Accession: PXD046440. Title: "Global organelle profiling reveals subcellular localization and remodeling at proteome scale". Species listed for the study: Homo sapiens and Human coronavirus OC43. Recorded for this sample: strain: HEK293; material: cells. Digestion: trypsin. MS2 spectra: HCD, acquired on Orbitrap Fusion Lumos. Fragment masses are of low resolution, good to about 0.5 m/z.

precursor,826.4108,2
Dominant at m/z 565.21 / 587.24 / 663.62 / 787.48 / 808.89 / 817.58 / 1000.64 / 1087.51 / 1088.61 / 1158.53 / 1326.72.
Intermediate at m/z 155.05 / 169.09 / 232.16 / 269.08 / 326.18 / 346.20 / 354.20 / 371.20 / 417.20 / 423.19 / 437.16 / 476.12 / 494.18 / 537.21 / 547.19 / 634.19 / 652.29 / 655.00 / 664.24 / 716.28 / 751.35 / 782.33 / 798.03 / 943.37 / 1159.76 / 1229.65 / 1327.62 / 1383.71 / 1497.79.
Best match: GPGGGPAASGGVAEGIANGR
Confidence: almost certain
Mods: none | Formula: C67H110N24O25 | Error: -0.2 ppm | Matched intensity: 83% | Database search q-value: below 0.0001 | Protein match: Storkhead-box protein 2 (STOX2, Q9P2F5) | Residues: 660-679 | Taxon: Homo sapiens | Neutral mass: 1650.807 Da
Peak annotations:
b2	155.05
y2	232.16
b4	269.08
b5	326.18
y3	346.20
y4	417.20
b6	423.19
b7-H2O	476.12
b7	494.18
a8	537.21
b8-H2O	547.19
b8	565.21
y6	587.24
b9-H2O	634.19
b9	652.29
y15-H2O²⁺	655.00
y7	716.28
y8	787.48
y19²⁺	798.03
prec-H2O²⁺	817.58
y10	943.37
y11	1000.64
y12	1087.51
y12 13C	1088.61
y13	1158.53
y14	1229.65
y15	1326.72
y15 13C	1327.62
y16	1383.71
y18	1497.79